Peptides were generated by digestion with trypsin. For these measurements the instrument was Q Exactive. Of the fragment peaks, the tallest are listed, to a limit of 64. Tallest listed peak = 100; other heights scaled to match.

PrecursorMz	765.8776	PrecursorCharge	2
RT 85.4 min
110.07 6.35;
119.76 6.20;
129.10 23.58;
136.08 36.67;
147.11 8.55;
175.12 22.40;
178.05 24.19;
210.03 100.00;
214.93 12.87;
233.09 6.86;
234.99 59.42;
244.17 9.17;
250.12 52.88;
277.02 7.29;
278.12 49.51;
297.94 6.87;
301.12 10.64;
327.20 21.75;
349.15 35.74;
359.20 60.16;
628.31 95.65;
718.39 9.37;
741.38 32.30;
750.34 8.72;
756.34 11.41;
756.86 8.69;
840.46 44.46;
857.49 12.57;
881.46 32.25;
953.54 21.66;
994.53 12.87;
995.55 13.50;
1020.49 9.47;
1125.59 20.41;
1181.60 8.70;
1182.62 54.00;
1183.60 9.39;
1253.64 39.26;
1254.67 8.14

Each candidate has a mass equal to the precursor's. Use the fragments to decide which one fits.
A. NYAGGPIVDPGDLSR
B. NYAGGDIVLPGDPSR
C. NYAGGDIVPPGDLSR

B fits best. Count of matched b and y ions: 6 for A, 11 for B and 9 for C.

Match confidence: confident, 99%
Ions assigned: 175.12 y1, 359.20 y3, 628.31 y6, 741.38 y7, 840.46 y8, 953.54 y9, 1125.59 y11, 1182.62 y12, 1253.64 y13, 278.12 b2, 349.15 b3, 250.12 a2, 301.12 AGGD internal, 136.08 imm(Y)